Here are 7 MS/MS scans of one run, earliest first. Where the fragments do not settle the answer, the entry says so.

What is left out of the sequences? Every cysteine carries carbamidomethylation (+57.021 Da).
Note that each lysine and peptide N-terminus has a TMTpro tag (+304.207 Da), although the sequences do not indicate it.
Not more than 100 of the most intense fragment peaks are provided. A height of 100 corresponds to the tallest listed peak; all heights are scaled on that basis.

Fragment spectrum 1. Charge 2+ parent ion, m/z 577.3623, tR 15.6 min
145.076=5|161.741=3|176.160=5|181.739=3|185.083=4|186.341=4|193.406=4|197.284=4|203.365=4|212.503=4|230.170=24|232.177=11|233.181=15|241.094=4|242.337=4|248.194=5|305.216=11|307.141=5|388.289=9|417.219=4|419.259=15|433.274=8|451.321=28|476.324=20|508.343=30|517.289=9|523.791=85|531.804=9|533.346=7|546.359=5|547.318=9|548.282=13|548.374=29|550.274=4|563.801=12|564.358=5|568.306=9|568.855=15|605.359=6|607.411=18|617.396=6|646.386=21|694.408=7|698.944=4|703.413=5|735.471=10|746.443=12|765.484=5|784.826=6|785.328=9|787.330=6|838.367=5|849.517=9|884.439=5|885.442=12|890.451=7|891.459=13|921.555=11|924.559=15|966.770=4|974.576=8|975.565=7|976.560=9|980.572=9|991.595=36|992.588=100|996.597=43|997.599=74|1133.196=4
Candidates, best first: no confident match
Observed mass: 1152.710 Da

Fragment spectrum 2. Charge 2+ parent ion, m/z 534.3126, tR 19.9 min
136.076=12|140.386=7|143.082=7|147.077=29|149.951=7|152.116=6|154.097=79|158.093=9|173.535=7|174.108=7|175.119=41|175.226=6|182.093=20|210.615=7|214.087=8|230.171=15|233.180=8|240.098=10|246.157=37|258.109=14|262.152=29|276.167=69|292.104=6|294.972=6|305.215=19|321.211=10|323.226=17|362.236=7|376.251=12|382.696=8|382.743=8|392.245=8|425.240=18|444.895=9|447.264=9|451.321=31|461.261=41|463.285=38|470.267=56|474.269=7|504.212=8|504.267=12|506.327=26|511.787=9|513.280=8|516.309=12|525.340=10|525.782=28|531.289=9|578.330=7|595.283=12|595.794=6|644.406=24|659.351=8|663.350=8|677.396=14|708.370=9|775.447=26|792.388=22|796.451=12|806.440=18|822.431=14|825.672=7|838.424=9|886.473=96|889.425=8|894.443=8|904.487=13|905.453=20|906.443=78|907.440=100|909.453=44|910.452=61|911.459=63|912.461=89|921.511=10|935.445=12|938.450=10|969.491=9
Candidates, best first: none found
Observed mass: 1066.611 Da

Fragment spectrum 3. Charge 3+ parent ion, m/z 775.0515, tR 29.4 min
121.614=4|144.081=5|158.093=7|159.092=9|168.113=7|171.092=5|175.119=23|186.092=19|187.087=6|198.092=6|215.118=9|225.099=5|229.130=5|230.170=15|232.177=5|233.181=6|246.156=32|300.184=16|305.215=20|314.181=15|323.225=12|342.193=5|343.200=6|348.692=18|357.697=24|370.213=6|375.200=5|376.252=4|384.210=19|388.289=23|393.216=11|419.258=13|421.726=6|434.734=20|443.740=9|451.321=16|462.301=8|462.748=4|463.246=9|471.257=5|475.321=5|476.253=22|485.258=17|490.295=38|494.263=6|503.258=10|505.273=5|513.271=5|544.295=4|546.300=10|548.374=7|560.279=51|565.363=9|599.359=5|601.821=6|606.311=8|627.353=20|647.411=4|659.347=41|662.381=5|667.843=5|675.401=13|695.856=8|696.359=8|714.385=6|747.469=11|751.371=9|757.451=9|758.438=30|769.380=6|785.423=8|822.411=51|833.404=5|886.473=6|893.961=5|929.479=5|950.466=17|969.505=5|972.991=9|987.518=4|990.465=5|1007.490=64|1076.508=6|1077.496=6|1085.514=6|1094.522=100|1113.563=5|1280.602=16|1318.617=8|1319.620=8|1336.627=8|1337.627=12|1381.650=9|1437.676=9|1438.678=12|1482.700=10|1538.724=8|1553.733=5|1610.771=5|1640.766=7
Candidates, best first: no reliable match
Observed mass: 2322.133 Da

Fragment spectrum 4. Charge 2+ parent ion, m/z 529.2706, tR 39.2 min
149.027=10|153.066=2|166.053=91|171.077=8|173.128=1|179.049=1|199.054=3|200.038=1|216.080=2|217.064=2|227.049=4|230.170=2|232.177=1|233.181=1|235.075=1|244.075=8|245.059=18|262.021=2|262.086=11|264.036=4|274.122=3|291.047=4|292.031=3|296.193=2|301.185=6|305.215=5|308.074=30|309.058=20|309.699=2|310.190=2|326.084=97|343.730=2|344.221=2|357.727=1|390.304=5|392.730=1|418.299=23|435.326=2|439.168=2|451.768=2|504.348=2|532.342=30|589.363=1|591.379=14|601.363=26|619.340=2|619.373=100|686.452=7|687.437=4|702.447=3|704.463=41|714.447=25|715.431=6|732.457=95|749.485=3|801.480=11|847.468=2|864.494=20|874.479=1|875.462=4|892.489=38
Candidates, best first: unidentified
Observed mass: 1056.527 Da

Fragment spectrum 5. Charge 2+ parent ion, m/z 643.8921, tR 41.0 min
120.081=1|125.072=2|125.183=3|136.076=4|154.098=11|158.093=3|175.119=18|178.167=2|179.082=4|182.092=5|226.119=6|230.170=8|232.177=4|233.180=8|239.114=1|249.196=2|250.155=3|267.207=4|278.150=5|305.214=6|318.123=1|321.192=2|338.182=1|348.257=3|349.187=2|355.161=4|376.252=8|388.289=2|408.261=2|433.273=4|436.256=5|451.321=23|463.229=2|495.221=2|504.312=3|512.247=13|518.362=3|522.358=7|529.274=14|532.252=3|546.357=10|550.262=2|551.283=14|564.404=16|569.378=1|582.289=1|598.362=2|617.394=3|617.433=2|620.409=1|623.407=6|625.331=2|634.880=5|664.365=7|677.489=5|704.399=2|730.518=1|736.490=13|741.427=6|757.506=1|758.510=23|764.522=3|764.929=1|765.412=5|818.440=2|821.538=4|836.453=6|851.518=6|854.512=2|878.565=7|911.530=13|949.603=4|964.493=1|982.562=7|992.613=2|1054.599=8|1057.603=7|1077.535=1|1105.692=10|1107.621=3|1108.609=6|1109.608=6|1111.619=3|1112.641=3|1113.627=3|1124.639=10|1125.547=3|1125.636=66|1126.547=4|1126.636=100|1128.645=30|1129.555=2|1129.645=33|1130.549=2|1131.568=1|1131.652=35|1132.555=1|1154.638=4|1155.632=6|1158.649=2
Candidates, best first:
1) AGLVIPQER | 60%
Observed mass: 1285.770 Da
Ion assignments:
b(5): 758.510
y(1): 175.119
y(4): 529.274
y(4)-NH3: 512.247
y(8): 911.530
b(3): 546.357
b(1): 376.252
intact tag: 305.214
y(6): 741.427
precursor-H2O^2: 634.880
b(2): 433.273
y(1)-NH3: 158.093
a(3): 518.362
a(1): 348.257
y(5)-NH3: 625.331
y(7): 854.512
a(5): 730.518

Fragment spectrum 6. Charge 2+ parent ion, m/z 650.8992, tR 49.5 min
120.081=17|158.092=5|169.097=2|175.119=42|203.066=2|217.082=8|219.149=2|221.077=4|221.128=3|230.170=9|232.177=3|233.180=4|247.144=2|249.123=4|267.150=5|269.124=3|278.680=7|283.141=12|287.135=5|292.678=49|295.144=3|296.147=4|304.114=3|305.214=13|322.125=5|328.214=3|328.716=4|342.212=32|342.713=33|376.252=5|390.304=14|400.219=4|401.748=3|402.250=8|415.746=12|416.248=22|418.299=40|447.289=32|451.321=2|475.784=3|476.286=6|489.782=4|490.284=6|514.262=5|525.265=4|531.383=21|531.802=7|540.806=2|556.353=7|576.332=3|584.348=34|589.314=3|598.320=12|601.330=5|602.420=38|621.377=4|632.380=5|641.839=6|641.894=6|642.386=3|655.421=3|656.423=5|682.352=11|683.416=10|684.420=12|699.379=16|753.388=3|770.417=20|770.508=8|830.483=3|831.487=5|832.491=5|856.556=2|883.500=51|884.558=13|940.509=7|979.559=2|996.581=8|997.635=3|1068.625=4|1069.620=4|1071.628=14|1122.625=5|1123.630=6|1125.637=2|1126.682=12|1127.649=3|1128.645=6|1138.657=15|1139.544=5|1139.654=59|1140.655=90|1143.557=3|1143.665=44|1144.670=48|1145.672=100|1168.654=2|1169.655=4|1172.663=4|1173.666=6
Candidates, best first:
1) IIAPANLER | 90%
Theoretical neutral mass: 1299.7835 Da
Cleavages seen: 7 of 8
Observed mass: 1299.784 Da
Ion assignments:
y(8): 883.500
y(1): 175.119
b(1): 418.299
b(3): 602.420
b(2): 531.383
y(7): 770.417
y(6): 699.379
a(1): 390.304
b(6): 884.558
intact tag: 305.214
b(8): 1126.682
PAN internal: 283.141
y(6)-NH3: 682.352
b(5): 770.508
precursor-H2O^2: 641.894
y(2)-NH3: 287.135
y(1)-NH3: 158.092
y(4)-NH3: 514.262
PANLE internal: 525.265
y(3)-NH3: 400.219
b(7): 997.635
y(7)-NH3: 753.388
precursor-NH3^2: 642.386
a(6): 856.556

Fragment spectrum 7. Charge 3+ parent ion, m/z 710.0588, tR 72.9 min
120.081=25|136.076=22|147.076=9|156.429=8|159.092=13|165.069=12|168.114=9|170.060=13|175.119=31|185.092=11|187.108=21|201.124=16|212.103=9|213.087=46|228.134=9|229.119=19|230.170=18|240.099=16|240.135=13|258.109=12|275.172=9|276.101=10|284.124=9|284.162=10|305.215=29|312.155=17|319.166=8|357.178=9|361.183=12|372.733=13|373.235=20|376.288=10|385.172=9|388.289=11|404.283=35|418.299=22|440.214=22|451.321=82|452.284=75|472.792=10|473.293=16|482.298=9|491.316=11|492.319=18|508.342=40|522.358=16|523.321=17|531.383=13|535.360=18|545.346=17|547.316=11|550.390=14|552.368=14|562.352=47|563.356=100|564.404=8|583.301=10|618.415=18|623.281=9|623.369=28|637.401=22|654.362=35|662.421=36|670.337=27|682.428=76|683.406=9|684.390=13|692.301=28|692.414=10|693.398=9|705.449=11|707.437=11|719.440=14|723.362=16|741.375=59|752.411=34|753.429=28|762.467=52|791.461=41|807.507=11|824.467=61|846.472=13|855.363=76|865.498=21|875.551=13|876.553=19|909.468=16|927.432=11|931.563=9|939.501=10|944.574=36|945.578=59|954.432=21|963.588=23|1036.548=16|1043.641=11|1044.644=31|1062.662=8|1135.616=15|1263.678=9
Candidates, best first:
1) FAMVAPDVQIEDGK | 99%
Theoretical neutral mass: 2127.1531 Da
Cleavages seen: 12 of 13
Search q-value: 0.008
Protein match: SUMO-activating enzyme subunit 2 (Uba2, Q9Z1F9)
Organism: Mus musculus
Observed mass: 2127.155 Da
Ion assignments:
y(1): 451.321
b(1): 452.284
b(5): 824.467
y(2): 508.342
b(3): 654.362
y(4): 752.411
intact tag: 305.215
y(3): 623.369
b(4): 753.429
imm. F: 120.081
PDVQ internal: 440.214
y(5): 865.498
b(2): 523.321
PDV internal: 312.155
b(7): 1036.548
b(8): 1135.616
y(2)-NH3: 491.316
b(9): 1263.678
APD internal: 284.124

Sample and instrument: Organism: Mus musculus. Sample conditions: extract: streptavidin-enriched biotinylated proteins; fraction: fraction 6. The enzyme used for digestion was trypsin. The peptide ions were fragmented by HCD.